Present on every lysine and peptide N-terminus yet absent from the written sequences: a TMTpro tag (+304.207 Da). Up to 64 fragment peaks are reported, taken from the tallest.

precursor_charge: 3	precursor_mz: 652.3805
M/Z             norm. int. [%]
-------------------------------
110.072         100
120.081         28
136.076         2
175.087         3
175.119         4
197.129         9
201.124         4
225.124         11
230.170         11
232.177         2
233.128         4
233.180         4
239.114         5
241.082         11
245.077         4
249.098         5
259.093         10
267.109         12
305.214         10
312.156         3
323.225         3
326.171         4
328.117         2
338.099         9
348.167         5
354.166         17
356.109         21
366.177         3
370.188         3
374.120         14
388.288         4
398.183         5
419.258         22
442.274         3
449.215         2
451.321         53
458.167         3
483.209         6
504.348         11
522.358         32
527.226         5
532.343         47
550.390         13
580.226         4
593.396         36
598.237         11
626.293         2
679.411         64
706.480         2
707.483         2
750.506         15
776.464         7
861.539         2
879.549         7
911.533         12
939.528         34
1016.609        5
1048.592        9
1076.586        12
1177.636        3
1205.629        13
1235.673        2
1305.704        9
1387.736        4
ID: NIFPYHEVTVK
Match probability: 0.99
PTMs: only the fixed ones; Formula: C80[13C]14H145N17[15N]4O23; Error: +1.2 ppm; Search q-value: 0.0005; Source protein: Glycogen debranching enzyme (AGL, P35573); Residues: 1304-1314; Neutral mass: 1954.120 Da
Fragment ions: [(110.072, "H immonium"), (120.081, "F immonium"), (136.076, "Y immonium"), (201.124, "VT internal"), (239.114, "HE-CO internal"), (249.098, "HE-H2O internal"), (267.109, "HE internal"), (305.214, "whole tag"), (348.167, "HEV-H2O internal"), (366.177, "HEV internal"), (398.183, "PYH internal"), (419.258, "b1"), (451.321, "y1"), (504.348, "a2"), (527.226, "PYHE internal"), (532.343, "b2"), (550.390, "y2"), (626.293, "PYHEV internal"), (679.411, "b3"), (750.506, "y4"), (776.464, "b4"), (861.539, "y5-H2O"), (879.549, "y5"), (911.533, "a5"), (939.528, "b5"), (1016.609, "y6"), (1048.592, "a6"), (1076.586, "b6"), (1177.636, "a7"), (1205.629, "b7"), (1387.736, "b9-H2O")]

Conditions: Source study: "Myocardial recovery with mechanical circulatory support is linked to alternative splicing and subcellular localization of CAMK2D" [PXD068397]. The sample was obtained from Homo sapiens. The peptides result from digestion with trypsin. Mass spectrometer: Q Exactive HF-X. Charge deconvolution was applied to those fragments whose charge was readable.